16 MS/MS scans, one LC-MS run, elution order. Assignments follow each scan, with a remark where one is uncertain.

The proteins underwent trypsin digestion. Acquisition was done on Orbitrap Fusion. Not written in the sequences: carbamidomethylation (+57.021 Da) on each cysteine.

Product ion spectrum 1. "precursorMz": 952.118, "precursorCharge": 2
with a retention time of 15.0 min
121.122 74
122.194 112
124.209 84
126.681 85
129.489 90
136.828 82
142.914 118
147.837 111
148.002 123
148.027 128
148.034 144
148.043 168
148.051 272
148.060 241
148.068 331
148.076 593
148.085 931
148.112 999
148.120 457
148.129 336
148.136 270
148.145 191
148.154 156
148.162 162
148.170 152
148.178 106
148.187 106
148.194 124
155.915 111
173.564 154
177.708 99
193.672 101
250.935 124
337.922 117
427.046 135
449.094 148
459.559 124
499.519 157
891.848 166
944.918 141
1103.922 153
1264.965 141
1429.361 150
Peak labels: no ion series assigned
ID: not identified

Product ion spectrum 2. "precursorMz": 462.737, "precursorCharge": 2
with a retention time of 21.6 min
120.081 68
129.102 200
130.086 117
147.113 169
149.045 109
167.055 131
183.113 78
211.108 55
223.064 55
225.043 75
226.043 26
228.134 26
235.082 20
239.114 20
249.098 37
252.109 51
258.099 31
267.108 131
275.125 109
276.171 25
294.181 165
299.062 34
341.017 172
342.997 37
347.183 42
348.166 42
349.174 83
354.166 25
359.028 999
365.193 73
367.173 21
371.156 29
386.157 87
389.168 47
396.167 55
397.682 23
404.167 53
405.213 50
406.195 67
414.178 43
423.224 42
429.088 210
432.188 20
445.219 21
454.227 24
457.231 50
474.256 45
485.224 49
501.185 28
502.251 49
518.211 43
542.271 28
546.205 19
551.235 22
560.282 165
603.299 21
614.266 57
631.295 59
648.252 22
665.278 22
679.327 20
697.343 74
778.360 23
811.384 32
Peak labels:
120.081 imm F
129.102 y1-18
130.086 y1-17
147.113 y1
211.108 b2-17
228.134 b2
276.171 y2-18
294.181 y2
347.183 b3-18
348.166 b3-17
349.174 y5^2+
365.193 b3
386.157 HHE-18 internal
389.168 NHH internal
396.167 HEF-18 internal
397.682 y6-17^2+
404.167 HHE internal
405.213 y3-18
406.195 y6^2+
414.178 HEF internal
423.224 y3
454.227 prec-17^2+
474.256 a4
485.224 b4-17
502.251 b4
518.211 NHHE internal
542.271 y4-18
551.235 HHEF internal
560.282 y4
603.299 a5
614.266 b5-17
631.295 b5
679.327 y5-18
697.343 y5
778.360 b6
811.384 y6
ID: LNHHEFK, almost certain
Calculated monoisotopic mass: 923.4613 Da
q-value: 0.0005

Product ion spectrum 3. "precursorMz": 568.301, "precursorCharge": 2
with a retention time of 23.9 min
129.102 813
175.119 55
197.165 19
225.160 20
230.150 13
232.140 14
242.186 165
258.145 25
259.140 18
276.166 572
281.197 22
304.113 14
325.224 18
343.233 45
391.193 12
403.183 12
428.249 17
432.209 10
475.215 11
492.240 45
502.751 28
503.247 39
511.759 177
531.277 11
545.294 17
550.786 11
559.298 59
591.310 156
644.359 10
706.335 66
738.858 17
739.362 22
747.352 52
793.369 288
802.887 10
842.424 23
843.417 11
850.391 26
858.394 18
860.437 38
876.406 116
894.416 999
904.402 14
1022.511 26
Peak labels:
175.119 y1
225.160 b2-17
230.150 KT internal
242.186 b2
259.140 y2-17
276.166 y2
304.113 TSD internal
325.224 b3-18
343.233 b3
391.193 y3
403.183 TSDV internal
432.209 KTSD internal
475.215 y4-17
492.240 y4
502.751 y9-18^2+
503.247 y9-17^2+
511.759 y9^2+
545.294 b5
559.298 prec-18^2+
591.310 y5
644.359 b6
706.335 y6
793.369 y7
842.424 b8-18
843.417 b8-17
860.437 b8
876.406 y8-18
894.416 y8
1022.511 y9
ID: IKTSDVTDTR, almost certain
Calculated monoisotopic mass: 1134.5881 Da
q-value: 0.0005

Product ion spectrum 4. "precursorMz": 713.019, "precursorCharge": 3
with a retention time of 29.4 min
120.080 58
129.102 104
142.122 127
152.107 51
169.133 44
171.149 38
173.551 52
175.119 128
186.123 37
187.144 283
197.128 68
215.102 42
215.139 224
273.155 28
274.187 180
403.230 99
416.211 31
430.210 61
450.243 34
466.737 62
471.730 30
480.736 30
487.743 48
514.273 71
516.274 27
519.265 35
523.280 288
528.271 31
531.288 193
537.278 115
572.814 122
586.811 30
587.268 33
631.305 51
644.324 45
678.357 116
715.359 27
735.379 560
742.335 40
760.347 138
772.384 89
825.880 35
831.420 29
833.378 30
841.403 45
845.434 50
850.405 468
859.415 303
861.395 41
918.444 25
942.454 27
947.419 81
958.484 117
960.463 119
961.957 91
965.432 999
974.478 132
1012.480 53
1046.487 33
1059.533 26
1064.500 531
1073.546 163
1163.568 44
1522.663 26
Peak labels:
120.080 imm F
175.119 y1
186.123 GK internal
187.144 a2
197.128 b2-18
215.102 VD internal
215.139 b2
273.155 SGK internal
274.187 y2
403.230 y3
487.743 b9^2+
528.271 b10-18^2+
531.288 y4
537.278 b10^2+
586.811 b11^2+
644.324 b12^2+
678.357 y5
735.379 y6
825.880 y14^2+
833.378 y7-17
845.434 b8
850.405 y7
918.444 y16^2+
947.419 y8-18
961.957 y17^2+
965.432 y8
974.478 b9
1012.480 y18^2+
1046.487 y9-18
1064.500 y9
1073.546 b10
1163.568 y10
1522.663 y13
ID: LTSGKKDDEVVDDGFQEVR, almost certain
Calculated monoisotopic mass: 2136.0335 Da
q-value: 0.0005

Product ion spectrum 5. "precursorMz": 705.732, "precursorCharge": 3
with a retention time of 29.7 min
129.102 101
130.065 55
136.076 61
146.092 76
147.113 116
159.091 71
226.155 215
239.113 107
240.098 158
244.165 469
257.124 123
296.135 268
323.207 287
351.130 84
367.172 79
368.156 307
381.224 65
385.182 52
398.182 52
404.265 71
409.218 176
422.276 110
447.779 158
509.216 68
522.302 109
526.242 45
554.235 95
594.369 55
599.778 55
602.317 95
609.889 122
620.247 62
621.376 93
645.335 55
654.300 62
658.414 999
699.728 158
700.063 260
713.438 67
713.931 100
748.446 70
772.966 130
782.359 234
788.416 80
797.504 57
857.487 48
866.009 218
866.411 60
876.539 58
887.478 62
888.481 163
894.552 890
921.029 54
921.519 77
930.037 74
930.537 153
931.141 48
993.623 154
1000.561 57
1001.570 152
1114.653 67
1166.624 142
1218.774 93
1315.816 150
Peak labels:
129.102 y1-18
147.113 y1
159.091 imm W
226.155 PK internal
239.113 b2-18
240.098 b2-17
257.124 b2
323.207 PPK internal
367.172 b3-18
368.156 b3-17
385.182 b3
422.276 PPKV internal
447.779 y8^2+
554.235 b4-17
602.317 b10-18^2+
609.889 y11^2+
654.300 b5-18
658.414 y12^2+
699.728 prec-18^3+
700.063 prec-17^3+
713.931 y13-17^2+
772.966 y14^2+
782.359 b6-18
797.504 y7
857.487 y15-17^2+
866.009 y15^2+
894.552 y8
921.029 y16-18^2+
921.519 y16-17^2+
930.037 y16^2+
930.537 y16^2+ iso1
993.623 y9
1218.774 y11
1315.816 y12
ID: QQQWTQPPKVPQGRPIVK, almost certain
Calculated monoisotopic mass: 2114.1749 Da
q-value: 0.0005

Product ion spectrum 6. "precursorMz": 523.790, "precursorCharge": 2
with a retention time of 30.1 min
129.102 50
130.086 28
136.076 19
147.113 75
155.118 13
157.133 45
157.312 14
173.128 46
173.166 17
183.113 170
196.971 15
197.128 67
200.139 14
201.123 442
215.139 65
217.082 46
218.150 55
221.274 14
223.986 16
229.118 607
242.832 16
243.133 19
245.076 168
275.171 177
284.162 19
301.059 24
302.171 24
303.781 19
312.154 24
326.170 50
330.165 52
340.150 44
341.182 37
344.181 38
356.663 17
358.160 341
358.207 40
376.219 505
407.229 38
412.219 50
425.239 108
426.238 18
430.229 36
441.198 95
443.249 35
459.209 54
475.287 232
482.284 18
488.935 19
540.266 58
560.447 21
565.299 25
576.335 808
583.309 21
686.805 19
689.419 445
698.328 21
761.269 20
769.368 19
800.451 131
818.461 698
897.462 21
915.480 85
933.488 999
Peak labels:
129.102 y1-18
130.086 y1-17
147.113 y1
201.123 a2
215.139 EL-28 internal
217.082 DE-28 internal
229.118 b2
243.133 EL internal
245.076 DE internal
330.165 a3
340.150 b3-18
358.160 b3
430.229 EKTA internal
443.249 y4-17
689.419 y6
769.368 b7-18
800.451 y7-18
818.461 y7
915.480 y8-18
933.488 y8
ID: IDEKTAELK, about even

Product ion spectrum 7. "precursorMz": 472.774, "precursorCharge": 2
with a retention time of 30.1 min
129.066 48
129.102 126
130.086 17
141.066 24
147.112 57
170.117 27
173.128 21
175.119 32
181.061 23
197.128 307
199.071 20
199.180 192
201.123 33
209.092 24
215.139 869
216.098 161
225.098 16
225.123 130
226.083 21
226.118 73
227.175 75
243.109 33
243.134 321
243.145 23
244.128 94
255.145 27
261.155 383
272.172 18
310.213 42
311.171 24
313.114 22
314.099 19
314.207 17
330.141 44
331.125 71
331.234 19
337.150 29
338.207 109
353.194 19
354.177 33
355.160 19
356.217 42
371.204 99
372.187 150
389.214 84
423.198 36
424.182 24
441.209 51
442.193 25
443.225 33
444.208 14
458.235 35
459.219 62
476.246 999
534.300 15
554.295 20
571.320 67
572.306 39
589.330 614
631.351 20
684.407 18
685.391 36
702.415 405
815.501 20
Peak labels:
129.102 y1-18
130.086 y1-17
147.112 y1
173.128 LS-28 internal
199.180 LL-28 internal
201.123 LS internal
215.139 a2
216.098 SQ internal
225.123 b2-18
227.175 LL internal
243.109 QN internal
243.134 b2
243.145 y2-18
244.128 y2-17
261.155 y2
314.207 LLS internal
330.141 SQN internal
338.207 b3-18
356.217 b3
371.204 y3-18
372.187 y3-17
389.214 y3
443.225 LSQN internal
458.235 y4-18
459.219 y4-17
476.246 y4
571.320 y5-18
572.306 y5-17
589.330 y5
684.407 y6-18
685.391 y6-17
702.415 y6
815.501 y7
ID: ELLLSQNK, almost certain
Calculated monoisotopic mass: 943.5338 Da
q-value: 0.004

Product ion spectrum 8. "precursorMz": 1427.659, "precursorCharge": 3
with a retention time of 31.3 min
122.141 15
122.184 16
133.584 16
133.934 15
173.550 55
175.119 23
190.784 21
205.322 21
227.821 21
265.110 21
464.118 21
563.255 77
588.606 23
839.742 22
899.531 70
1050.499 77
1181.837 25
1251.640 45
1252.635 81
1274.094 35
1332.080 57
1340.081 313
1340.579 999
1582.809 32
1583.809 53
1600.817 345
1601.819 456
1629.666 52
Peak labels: no ion series assigned
ID: unidentified

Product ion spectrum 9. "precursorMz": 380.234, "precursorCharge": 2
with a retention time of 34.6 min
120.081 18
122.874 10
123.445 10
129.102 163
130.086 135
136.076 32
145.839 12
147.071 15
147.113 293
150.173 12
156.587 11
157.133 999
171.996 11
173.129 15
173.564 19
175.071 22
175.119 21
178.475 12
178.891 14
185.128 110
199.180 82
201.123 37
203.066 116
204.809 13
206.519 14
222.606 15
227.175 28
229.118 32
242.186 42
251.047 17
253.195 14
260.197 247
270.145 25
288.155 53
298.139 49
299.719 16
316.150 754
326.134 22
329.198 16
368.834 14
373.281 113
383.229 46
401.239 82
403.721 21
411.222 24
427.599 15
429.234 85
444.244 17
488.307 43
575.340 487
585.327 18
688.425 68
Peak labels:
129.102 y1-18
130.086 y1-17
147.113 y1
157.133 a2
173.129 LS-28 internal
175.071 SD-28 internal
185.128 b2
199.180 LI-28 internal
201.123 LS internal
203.066 SD internal
227.175 LI internal
229.118 DL internal
242.186 y2-18
260.197 y2
298.139 LSD-18 internal
316.150 LSD internal
373.281 y3
429.234 LSDL internal
488.307 y4
575.340 y5
688.425 y6
ID: ALSDLIK, highly likely
Calculated monoisotopic mass: 758.4538 Da
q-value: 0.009

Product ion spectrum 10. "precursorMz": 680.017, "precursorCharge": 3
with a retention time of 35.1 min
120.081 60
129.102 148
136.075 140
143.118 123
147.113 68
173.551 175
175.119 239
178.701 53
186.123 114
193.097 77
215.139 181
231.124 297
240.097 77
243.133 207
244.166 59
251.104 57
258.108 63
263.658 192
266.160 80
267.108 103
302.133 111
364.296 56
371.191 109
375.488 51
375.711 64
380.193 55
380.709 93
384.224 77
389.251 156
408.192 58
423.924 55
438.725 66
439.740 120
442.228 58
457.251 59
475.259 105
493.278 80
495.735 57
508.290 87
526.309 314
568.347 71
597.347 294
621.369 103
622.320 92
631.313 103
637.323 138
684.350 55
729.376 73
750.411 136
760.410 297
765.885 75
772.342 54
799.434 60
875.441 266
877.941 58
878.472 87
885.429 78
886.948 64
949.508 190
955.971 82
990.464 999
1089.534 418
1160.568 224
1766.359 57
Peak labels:
136.075 imm Y
175.119 y1
186.123 y3-18^2+
215.139 TI internal
240.097 EQ-18 internal
243.133 EI internal
258.108 EQ internal
263.658 y4^2+
266.160 b2
267.108 HE internal
371.191 LEQ internal
375.711 b6^2+
380.193 HEI internal
380.709 y6^2+
389.251 y3
439.740 b7^2+
442.228 LEQA internal
475.259 b8^2+
493.278 HEIL internal
495.735 y8^2+
508.290 b4
526.309 y4
597.347 y5
621.369 b5
631.313 b11-17^2+
637.323 y16^3+
750.411 b6
760.410 y6
765.885 y13^2+
875.441 y7
877.941 y15-18^2+
878.472 b7
886.948 y15^2+
949.508 b8
990.464 y8
1089.534 y9
1160.568 y10
ID: KHEILEQAVDDYAHTIR, almost certain
Calculated monoisotopic mass: 2037.0280 Da
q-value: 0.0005

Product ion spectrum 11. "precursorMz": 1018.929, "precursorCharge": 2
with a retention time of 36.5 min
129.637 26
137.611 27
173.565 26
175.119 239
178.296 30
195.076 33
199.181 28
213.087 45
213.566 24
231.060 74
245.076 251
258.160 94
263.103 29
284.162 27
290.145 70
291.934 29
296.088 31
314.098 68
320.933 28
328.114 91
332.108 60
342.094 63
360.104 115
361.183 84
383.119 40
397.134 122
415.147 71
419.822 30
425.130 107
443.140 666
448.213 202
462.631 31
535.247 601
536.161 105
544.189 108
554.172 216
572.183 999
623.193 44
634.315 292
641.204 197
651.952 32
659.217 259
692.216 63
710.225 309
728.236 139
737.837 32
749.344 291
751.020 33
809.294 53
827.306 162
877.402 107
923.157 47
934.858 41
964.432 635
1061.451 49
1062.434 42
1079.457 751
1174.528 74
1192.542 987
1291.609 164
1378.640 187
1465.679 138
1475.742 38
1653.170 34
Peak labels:
175.119 y1
195.076 b2-18
213.087 b2
231.060 DD internal
245.076 DE internal
290.145 y2
314.098 TDD-18 internal
328.114 b3
332.108 TDD internal
342.094 DDE-18 internal
360.104 DDE internal
361.183 y3
415.147 a4
425.130 b4-18
443.140 b4
448.213 y4
535.247 y5
544.189 a5
554.172 b5-18
572.183 b5
634.315 y6
641.204 b6-18
659.217 b6
728.236 b7-18
749.344 y7
827.306 b8-18
877.402 y8
964.432 y9
1061.451 y10-18
1062.434 y10-17
1079.457 y10
1174.528 y11-18
1192.542 y11
1291.609 y12
1378.640 y13
1465.679 y14
ID: [-17.0265]-QTDDESSVLDSQDVSSADR, almost certain
Calculated monoisotopic mass: 2035.8454 Da
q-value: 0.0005

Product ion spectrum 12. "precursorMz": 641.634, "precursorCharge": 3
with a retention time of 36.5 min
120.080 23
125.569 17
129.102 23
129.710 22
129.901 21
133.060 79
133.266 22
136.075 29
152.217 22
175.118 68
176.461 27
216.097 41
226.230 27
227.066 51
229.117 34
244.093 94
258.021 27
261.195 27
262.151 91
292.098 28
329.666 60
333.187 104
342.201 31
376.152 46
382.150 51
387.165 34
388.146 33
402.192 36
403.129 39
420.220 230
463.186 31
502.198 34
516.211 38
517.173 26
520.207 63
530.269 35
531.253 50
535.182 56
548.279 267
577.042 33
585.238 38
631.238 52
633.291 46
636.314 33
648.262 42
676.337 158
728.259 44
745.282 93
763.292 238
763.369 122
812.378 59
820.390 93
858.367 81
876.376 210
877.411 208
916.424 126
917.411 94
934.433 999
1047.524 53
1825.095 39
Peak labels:
175.118 y1
216.097 a2
227.066 b2-17
229.117 LD internal
244.093 b2
262.151 y2
292.098 GSM[+15.9949] internal
329.666 y6-18^2+
333.187 y3
342.201 LDL internal
376.152 M[+15.9949]LD internal
388.146 b4
420.220 y4
463.186 SM[+15.9949]LD internal
517.173 b5-18
530.269 y5-18
531.253 y5-17
535.182 b5
548.279 y5
631.238 b6-17
648.262 b6
676.337 y6
745.282 b7-18
763.292 b7
763.369 y7
812.378 b8-64
820.390 y8
858.367 b8-18
876.376 b8
877.411 y9
916.424 y10-18
917.411 y10-17
934.433 y10
1047.524 y11
ID: DQGSM[+15.9949]LDLIGGGSQQSASR, almost certain
Calculated monoisotopic mass: 1921.8800 Da
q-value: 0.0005

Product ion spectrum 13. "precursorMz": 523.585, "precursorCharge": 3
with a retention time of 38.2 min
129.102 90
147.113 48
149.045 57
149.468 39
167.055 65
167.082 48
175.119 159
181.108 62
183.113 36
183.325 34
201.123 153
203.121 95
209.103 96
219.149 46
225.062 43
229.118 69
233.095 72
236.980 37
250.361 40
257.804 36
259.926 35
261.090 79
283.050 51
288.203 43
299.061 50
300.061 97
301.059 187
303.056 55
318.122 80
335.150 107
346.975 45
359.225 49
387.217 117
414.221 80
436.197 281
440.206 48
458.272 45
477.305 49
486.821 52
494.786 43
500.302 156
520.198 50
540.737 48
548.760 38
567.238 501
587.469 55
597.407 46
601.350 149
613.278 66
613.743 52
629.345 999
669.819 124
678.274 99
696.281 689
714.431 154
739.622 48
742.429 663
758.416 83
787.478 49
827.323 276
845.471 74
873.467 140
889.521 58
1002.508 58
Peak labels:
175.119 y1
233.095 MT internal
261.090 ME internal
318.122 y2-17
335.150 y2
359.225 a3
387.217 b3
436.197 y3
500.302 b4
567.238 y4
601.350 a5
629.345 b5
678.274 y5-18
696.281 y5
714.431 a6
742.429 b6
827.323 y6
845.471 a7
873.467 b7
1002.508 b8
ID: RMVLELMEMTCR, almost certain
Calculated monoisotopic mass: 1567.7343 Da
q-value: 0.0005

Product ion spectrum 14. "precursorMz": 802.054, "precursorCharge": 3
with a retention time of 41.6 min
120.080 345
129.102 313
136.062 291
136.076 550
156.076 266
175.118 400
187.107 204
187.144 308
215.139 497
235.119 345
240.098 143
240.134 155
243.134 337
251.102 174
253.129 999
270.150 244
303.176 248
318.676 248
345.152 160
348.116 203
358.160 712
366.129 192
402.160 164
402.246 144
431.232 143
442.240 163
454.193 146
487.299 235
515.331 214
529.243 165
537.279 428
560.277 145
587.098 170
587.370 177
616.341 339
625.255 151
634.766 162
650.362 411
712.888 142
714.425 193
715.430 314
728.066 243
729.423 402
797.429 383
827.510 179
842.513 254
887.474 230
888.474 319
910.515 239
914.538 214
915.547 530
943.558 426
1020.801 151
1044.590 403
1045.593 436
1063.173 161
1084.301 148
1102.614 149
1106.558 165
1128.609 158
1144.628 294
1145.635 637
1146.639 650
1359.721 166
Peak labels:
175.118 y1
187.144 a2
215.139 b2
303.176 y2
487.299 y4
529.243 b5
616.341 y5
729.423 y6
842.513 y7
943.558 y8
ID: LTGPCGMTEDGNEVTLIEAIQR, highly likely
Calculated monoisotopic mass: 2403.1410 Da

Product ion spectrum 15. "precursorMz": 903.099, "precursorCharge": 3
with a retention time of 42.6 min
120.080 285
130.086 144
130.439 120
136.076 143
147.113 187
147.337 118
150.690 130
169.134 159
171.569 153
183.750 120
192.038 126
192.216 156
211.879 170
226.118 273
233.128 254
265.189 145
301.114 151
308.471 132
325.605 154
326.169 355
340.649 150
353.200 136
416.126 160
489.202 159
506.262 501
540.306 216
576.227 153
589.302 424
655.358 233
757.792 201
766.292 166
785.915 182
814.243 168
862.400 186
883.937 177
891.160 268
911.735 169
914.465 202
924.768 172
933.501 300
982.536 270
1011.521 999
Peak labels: no ion series assigned
ID: no reliable match

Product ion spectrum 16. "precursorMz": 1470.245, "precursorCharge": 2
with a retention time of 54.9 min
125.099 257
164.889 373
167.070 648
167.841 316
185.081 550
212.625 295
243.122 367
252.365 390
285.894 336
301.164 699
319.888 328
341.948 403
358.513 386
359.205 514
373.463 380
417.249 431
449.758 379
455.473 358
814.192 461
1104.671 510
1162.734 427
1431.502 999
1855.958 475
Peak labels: no ion series assigned
ID: unidentified